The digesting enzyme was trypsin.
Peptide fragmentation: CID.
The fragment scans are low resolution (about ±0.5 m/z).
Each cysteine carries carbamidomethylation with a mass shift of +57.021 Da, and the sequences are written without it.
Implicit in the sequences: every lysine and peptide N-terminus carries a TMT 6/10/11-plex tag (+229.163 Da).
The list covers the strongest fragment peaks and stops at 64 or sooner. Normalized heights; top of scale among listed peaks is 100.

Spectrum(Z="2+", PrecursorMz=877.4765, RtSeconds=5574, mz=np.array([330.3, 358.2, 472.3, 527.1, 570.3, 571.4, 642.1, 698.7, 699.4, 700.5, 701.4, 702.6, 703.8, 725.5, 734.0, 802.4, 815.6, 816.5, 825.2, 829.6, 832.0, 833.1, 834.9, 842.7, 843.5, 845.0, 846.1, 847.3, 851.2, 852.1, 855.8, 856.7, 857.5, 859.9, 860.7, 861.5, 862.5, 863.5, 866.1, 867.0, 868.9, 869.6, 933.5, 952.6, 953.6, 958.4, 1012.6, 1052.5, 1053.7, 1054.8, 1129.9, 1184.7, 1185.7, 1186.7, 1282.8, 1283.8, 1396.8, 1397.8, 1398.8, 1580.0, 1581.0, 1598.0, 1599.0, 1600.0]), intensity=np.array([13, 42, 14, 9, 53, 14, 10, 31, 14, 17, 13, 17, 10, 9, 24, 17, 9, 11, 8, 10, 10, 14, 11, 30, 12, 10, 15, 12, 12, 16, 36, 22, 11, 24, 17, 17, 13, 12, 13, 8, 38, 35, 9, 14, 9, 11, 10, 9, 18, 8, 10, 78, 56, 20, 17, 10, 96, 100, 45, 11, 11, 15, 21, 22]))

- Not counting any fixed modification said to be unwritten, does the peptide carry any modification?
  Nope.

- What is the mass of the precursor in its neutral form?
  Result 1752.938 Da; calc: (m/z − 1.00728) × 2.

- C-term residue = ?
  Arginine, written R.

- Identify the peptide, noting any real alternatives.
  QPDMTHLTELALR [very strong]

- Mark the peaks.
  y12+i = 1397.8, y12 = 1396.8, y10 = 1184.7, y10+i = 1185.7, b3 = 570.3, b1 = 358.2, prec-H2O(2+) = 868.9, b10(2+) or y12(2+) = 698.7, y9 = 1053.7, b5 = 802.4, y6 = 702.6, b9 = 1282.8, y4 = 472.3, b3+i = 571.4, y8 = 952.6, a1 = 330.3, b12+i = 1581.0, b12 = 1580.0, b9+i = 1283.8, y8+i = 953.6, y7 = 815.6, b7 = 1052.5, y9+i = 1054.8